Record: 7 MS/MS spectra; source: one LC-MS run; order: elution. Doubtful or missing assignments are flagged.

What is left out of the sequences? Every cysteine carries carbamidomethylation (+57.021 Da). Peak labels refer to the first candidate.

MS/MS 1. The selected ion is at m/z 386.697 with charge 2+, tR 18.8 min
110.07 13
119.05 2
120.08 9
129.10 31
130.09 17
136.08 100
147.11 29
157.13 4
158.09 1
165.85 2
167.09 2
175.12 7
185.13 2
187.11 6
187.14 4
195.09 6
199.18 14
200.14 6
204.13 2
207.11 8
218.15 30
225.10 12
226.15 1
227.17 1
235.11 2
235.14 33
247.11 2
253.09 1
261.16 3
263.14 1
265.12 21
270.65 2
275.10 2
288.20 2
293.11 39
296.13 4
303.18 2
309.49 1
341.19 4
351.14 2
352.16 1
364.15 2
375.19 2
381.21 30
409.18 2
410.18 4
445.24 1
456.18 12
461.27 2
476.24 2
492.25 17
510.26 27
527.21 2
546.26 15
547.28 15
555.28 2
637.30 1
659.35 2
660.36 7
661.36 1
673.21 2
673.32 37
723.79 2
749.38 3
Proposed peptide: no confident match

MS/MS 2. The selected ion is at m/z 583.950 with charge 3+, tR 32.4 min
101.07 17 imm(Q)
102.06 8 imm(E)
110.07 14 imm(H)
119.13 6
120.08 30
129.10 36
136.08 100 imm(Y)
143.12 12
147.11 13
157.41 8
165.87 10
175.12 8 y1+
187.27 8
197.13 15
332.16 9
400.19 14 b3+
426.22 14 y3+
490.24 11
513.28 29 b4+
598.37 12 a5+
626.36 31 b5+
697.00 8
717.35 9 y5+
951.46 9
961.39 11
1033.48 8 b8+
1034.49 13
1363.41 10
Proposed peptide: RNEIIYEDYQHNR
Confidence: uncertain
Close rivals: RNELIYEDYQHNR - uncertain

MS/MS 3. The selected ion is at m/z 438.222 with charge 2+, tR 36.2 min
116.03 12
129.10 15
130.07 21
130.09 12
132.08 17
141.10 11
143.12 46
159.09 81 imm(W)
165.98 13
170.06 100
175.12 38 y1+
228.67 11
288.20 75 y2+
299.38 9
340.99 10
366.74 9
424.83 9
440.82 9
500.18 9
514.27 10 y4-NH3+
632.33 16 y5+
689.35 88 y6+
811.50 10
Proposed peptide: WGTQDLR
Confidence: favoured

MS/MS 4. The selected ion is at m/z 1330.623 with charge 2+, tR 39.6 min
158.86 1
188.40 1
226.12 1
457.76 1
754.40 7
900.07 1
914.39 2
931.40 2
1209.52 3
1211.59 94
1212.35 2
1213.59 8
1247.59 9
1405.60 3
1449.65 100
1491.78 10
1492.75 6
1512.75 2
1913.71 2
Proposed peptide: no reliable match

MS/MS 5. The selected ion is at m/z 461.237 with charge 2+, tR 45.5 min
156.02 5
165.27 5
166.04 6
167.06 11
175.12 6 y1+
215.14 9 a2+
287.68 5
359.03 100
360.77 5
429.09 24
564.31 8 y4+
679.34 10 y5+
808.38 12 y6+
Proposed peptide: IEDEFLR
Confidence: probable
Mods: none

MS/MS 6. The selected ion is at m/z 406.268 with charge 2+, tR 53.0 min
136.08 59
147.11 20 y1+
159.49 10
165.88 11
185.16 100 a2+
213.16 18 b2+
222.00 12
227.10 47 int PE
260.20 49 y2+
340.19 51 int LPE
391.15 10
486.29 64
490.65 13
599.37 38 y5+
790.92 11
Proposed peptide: VLPELLK
Confidence: favoured

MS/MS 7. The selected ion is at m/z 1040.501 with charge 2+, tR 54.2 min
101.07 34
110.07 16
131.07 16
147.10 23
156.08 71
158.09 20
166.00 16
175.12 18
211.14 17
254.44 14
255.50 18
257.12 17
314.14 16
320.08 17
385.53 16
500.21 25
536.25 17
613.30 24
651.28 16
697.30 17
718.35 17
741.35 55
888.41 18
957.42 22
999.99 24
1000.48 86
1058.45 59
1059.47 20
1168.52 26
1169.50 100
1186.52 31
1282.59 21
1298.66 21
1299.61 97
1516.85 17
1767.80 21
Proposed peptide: unknown

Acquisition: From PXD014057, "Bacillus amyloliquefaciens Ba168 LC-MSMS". The sample comes from Bacillus amyloliquefaciens. Sample details: strain: Ba168 (CGMCC 6462); material: culture supernatant proteins; medium: inorganic nitrogen medium (glucose, ammonium sulfate); time: 72 h; extract: ammonium sulfate precipitate, tryptic digest. The protease used was trypsin. Analysis was carried out on Q Exactive.